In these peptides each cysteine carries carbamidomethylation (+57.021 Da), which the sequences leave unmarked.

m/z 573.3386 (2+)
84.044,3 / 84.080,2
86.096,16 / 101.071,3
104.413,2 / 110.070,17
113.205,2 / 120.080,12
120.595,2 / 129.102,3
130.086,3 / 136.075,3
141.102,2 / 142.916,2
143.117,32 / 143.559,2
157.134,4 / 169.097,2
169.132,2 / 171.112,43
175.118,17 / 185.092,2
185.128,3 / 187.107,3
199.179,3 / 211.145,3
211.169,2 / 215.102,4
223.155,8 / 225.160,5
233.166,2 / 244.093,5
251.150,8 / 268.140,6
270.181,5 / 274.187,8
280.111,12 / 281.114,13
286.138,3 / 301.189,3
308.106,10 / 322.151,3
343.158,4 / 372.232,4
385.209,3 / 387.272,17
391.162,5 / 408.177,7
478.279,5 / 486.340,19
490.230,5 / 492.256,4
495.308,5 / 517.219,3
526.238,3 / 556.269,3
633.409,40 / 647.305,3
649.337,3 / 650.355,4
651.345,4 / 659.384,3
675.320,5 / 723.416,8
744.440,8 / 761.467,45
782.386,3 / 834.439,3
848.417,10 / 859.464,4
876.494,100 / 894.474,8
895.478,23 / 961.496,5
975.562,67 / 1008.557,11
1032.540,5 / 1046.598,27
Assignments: 175.118 -> y1 | 274.187 -> y2 | 387.272 -> y3 | 486.340 -> y4 | 633.409 -> y5 | 761.467 -> y6 | 876.494 -> y7 | 975.562 -> y8 | 1046.598 -> y9 | 171.112 -> b2 | 270.181 -> b3 | 385.209 -> b4 | 744.440 -> y6-NH3 | 859.464 -> y7-NH3 | 143.117 -> a2 | 187.107 -> internal VD-CO | 215.102 -> internal VD | 244.093 -> internal DQ | 286.138 -> internal AVD | 343.158 -> internal VDQ | 391.162 -> internal DQF | 490.230 -> internal VDQF | 84.044 -> imm. Q-NH3 | 86.096 -> imm. L/I | 101.071 -> imm. Q | 120.080 -> imm. F
Rank 1: VAVDQFVIVR
Certainty: 99%
Modifications: none
Theoretical neutral mass: 1144.6604 Da
Error: +1.9 ppm
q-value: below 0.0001
Protein match: Transmembrane protein (TGME49_258870, S8F787)
Protein positions: 612-621
Taxon: Toxoplasma gondii
Measured neutral mass: 1144.663 Da
Order taken from the database: none

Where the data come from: The sample derives from Toxoplasma gondii ME49. The sample: strain: ME49; extract: in-gel tryptic digest. The protein sample was treated with trypsin for digestion. Instrument for these spectra: Orbitrap Eclipse.